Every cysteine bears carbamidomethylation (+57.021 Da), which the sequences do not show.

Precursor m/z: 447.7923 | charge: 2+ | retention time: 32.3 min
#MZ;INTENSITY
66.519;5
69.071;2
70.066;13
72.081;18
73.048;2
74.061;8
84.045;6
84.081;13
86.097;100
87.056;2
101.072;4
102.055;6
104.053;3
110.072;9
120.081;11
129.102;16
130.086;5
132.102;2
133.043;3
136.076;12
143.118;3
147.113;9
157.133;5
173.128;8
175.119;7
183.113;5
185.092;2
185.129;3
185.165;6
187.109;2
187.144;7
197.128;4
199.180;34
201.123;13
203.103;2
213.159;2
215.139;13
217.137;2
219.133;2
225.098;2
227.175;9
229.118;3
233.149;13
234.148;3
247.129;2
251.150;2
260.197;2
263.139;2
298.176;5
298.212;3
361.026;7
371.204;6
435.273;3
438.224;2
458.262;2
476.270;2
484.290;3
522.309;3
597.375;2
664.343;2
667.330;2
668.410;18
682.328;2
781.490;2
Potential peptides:
* LIAIIHSK (confidence 0.99)
Theoretical neutral mass: 893.5698 Da | Error: +0.2 ppm | Explained intensity: 53% | From protein: Ribosomal protein L35a (GL50803_005947, A8BKK5) | Residues: 49-56 | Organism: Giardia intestinalis | Measured neutral mass: 893.570 Da
Marked peaks:
m/z 86.10: immonium L/I
m/z 199.18: a(2)+
m/z 668.41: y(6)+
m/z 129.10: y(1)-H2O+
m/z 84.08: immonium K-NH3
m/z 147.11: y(1)+
m/z 110.07: immonium H
m/z 227.18: b(2)+
m/z 371.20: y(3)+
m/z 157.13: internal IA-CO
m/z 130.09: y(1)-NH3+
m/z 435.27: internal AIIH
m/z 484.29: y(4)+
m/z 298.21: b(3)+
m/z 185.13: internal IA
m/z 234.15: y(2)+
m/z 251.15: internal IH
m/z 597.38: y(5)+
m/z 225.10: internal HS
m/z 781.49: y(7)+

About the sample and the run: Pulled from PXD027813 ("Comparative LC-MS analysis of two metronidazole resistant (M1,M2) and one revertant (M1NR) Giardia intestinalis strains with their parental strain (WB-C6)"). Derived from Giardia lamblia ATCC 50803. The proteins had been digested by trypsin. The mass spectrometer used was Q Exactive Plus, with HCD as the fragmentation method.